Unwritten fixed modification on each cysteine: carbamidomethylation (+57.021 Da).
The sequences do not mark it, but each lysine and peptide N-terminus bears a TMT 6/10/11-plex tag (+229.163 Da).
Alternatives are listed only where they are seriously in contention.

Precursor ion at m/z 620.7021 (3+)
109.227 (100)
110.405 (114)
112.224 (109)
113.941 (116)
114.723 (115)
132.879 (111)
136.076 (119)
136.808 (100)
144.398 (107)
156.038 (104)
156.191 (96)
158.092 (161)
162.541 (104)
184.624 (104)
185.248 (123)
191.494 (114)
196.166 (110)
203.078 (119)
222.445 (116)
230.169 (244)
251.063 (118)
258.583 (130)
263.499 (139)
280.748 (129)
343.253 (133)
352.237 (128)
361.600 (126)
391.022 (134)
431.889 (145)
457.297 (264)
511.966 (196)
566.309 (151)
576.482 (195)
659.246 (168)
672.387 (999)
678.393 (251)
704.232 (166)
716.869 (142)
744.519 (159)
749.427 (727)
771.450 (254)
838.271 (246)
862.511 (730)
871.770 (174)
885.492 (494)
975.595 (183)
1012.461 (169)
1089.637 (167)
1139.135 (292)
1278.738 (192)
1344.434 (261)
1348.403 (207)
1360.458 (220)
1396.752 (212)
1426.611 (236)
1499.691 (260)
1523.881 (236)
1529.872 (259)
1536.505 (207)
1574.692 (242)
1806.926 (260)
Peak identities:
  678.393 y(5)+
  749.427 y(6)+ +A
  862.511 y(7)+ +L
  975.595 y(8)+ +I
  1089.637 y(9)+ +N
  343.253 b(1)+ +I
  457.297 b(2)+ +N
  672.387 b(4)+ +TN
  771.450 b(5)+ +V
  885.492 b(6)+ +N
  158.092 y(1)-NH3+
  136.076 Imm-Y
  230.169 whole tag
Peptide: INTNVNILALYNLR (99%)
Mods: only the fixed ones
Formula: C81[13C]4H143N22[15N]O23
Monoisotopic mass: 1859.0832 Da
Precursor error: +0.7 ppm
Share of listed intensity explained: 38%
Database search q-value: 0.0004

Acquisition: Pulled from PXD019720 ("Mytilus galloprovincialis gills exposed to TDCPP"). Sample species: Mytilus galloprovincialis. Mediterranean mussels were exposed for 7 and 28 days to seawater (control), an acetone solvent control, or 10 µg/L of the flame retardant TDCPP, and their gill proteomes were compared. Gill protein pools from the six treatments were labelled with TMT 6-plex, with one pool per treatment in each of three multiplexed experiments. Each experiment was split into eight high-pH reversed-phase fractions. Conditions of this sample: run type: fraction series; material: gills; mixed conditions: control, solvent control (acetone) and TDCPP 10 µg/L at 7 and 28 days; extract: high pH reversed-phase peptide fraction; fraction: fraction 8. Proteins were subjected to digestion with trypsin. Tandem mass spectra were obtained on LTQ Orbitrap Elite.